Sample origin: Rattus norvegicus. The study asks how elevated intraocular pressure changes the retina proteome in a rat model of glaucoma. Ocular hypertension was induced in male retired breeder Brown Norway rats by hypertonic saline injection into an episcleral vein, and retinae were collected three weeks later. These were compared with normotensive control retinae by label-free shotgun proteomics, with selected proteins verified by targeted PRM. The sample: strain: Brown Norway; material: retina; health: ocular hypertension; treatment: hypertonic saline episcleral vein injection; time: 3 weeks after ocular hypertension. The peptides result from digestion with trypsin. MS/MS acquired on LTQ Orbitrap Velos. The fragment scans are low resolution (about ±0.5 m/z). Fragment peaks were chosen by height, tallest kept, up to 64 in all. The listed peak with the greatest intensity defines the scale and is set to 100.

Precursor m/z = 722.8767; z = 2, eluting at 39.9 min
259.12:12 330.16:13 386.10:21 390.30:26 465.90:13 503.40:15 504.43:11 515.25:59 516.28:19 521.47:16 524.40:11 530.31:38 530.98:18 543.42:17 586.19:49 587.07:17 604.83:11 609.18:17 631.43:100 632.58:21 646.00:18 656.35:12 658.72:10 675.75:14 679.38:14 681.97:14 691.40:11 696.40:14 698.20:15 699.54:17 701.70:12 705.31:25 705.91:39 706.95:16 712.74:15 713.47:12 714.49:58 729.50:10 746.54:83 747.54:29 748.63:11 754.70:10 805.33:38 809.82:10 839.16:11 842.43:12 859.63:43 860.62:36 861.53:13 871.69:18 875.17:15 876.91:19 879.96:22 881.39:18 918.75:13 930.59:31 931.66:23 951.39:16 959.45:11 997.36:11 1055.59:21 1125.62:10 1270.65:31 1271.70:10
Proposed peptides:
1) QNKNTLLENSQR, 0.95
Modified residues: none; Calculated monoisotopic mass: 1443.7430 Da; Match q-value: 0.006; Protein: Spermatogenesis-associated protein 20 (Spata20, Q6T393); Location: 210-221; Species: Rattus norvegicus
Interpreted peaks: 390.30: y3, 586.19: b5, 587.07: b5 isotope, 699.54: b6, 746.54: y6, 747.54: y6 isotope, 859.63: y7, 1055.59: b9, 1125.62: b10-17, 1270.65: b11, 1271.70: b11 isotope